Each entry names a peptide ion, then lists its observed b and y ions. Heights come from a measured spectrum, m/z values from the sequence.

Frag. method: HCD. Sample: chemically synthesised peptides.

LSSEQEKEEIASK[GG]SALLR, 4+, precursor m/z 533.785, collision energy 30
[175.1190, 16] "y1"
[201.1234, 22] "b2"
[201.1472, 2] "y3 2+"
[288.2030, 14] "y2"
[401.2348, 4] "y10 3+"
[417.1980, 3] "b4"
[444.7667, 37] "y7 2+"
[472.3242, 35] "y4"
[480.2853, 20] "y8 2+"
[525.2617, 1] "b13 3+"
[530.7433, 8] "b9 2+"
[536.8273, 5] "y9 2+"
[545.2566, 2] "b5"
[559.3562, 100] "y5"
[587.2853, 3] "b10 2+"
[615.6619, 3] "y15 3+"
[622.8039, 3] "b11 2+"
[644.6726, 24] "y16 3+"
[673.6833, 44] "y17 3+"
[729.9174, 7] "y12 2+"
[794.4387, 7] "y13 2+"
[801.4941, 13] "y6"
[858.4680, 8] "y14 2+"
[888.5261, 29] "y7"
[922.9655, 4] "b16 2+"
[959.5632, 18] "y8"
[1060.4794, 16] "b9"
[1173.5634, 2] "b10"

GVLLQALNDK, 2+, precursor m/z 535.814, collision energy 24
[147.1128, 2] "y1"
[157.0972, 27] "b2"
[262.1397, 7] "y2"
[270.1812, 87] "b3"
[344.6848, 7] "y6 2+"
[376.1827, 22] "y3"
[383.2653, 20] "b4"
[401.2269, 15] "y7 2+"
[457.7689, 51] "y8 2+"
[489.2667, 20] "y4"
[507.3031, 2] "y9 2+"
[511.3239, 5] "b5"
[560.3038, 51] "y5"
[582.3610, 7] "b6"
[688.3624, 100] "y6"
[695.4450, 5] "b7"
[801.4465, 75] "y7"
[809.4880, 1] "b8"
[914.5306, 44] "y8"

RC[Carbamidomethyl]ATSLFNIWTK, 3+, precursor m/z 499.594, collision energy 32
[147.1128, 13] "y1"
[245.1156, 3] "b4 2+"
[248.1605, 27] "y2"
[317.1390, 8] "b2"
[388.1761, 10] "b3"
[404.7213, 3] "y6 2+"
[434.2398, 51] "y3"
[489.2238, 12] "b4"
[547.3239, 23] "y4"
[576.2559, 100] "b5"
[625.3110, 1] "b10 2+"
[661.3668, 87] "y5"
[689.3399, 81] "b6"
[808.4352, 53] "y6"
[836.4083, 10] "b7"
[921.5193, 4] "y7"
[950.4512, 10] "b8"
[1008.5513, 2] "y8"
[1063.5353, 2] "b9"

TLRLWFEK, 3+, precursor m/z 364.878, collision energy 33
[147.1128, 100] "y1"
[186.1237, 4] "b3 2+"
[212.1155, 2] "y3 2+"
[215.1390, 8] "b2"
[276.1554, 34] "y2"
[371.2401, 43] "b3"
[423.2238, 39] "y3"
[439.7478, 22] "y6 2+"
[484.3242, 13] "b4"
[496.2898, 32] "y7 2+"
[609.3031, 7] "y4"
[670.4035, 9] "b5"
[722.3872, 5] "y5"
[817.4719, 39] "b6"

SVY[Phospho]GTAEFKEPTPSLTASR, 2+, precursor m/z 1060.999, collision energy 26
[175.1190, 5] "y1"
[333.1881, 5] "y3"
[434.2358, 5] "y4"
[588.2065, 6] "b5"
[731.4046, 41] "y7"
[788.2863, 16] "b7"
[846.4336, 9] "y16 2+"
[929.5051, 100] "y9"
[967.9484, 37] "y17 2+"
[1058.5476, 56] "y10"
[1063.4496, 7] "b9"
[1186.6426, 31] "y11"
[1192.4922, 34] "b10"
[1333.7111, 44] "y12"
[1390.5927, 8] "b12"
[1462.7537, 15] "y13"

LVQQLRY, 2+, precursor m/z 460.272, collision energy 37
[182.0812, 8] "y1"
[213.1598, 11] "b2"
[338.1823, 20] "y2"
[341.2183, 2] "b3"
[451.2664, 18] "y3"
[579.3250, 33] "y4"
[707.3835, 100] "y5"
[806.4519, 24] "y6"

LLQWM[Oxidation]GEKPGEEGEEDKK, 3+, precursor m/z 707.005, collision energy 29
[147.1128, 14] "y1"
[227.1754, 35] "b2"
[275.2078, 36] "y2"
[355.2340, 31] "b3"
[417.6956, 3] "y7 2+"
[519.2773, 6] "y4"
[541.3133, 4] "b4"
[559.2540, 21] "y10 2+"
[623.3015, 9] "y11 2+"
[643.3159, 3] "b11 2+"
[687.8228, 4] "y12 2+"
[688.3487, 7] "b5"
[705.3414, 9] "y6"
[707.8372, 52] "b12 2+"
[716.3336, 47] "y13 2+"
[789.8513, 47] "y14 2+"
[834.3840, 7] "y7"
[865.3905, 15] "b15 2+"
[882.8909, 100] "y15 2+"
[946.9202, 46] "y16 2+"
[1003.4622, 17] "y17 2+"
[1020.4480, 7] "y9"
[1117.5007, 37] "y10"
[1245.5957, 4] "y11"
[1431.6598, 4] "y13"

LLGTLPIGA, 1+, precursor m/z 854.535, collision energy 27
[227.1754, 3] "b2"
[260.1605, 2] "y3"
[357.2133, 100] "y4"
[385.2445, 17] "b4"
[498.3286, 12] "b5"
[595.3813, 5] "b6"
[628.3665, 2] "y7"
[708.4655, 4] "b7"
[765.4869, 1] "b8"

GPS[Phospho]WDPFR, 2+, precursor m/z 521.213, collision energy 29
[155.0815, 18] "b2"
[175.1190, 10] "y1"
[322.0799, 15] "b3"
[322.1874, 3] "y2"
[419.2401, 100] "y3"
[492.7024, 10] "y7 2+"
[534.2671, 38] "y4"
[623.1861, 9] "b5"
[720.3464, 42] "y5"
[887.3447, 12] "y6"

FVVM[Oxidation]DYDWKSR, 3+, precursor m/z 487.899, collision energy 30
[175.1190, 12] "y1"
[247.1441, 40] "b2"
[262.1510, 26] "y2"
[288.6663, 22] "y4 2+"
[346.1797, 4] "y5 2+"
[346.2125, 1] "b3"
[390.2459, 23] "y3"
[427.7114, 16] "y6 2+"
[485.2249, 20] "y7 2+"
[558.7426, 85] "y8 2+"
[608.2748, 100] "b5"
[657.8110, 12] "y10 2+"
[691.3522, 33] "y5"
[854.4155, 29] "y6"
[969.4424, 80] "y7"
[1116.4779, 13] "y8"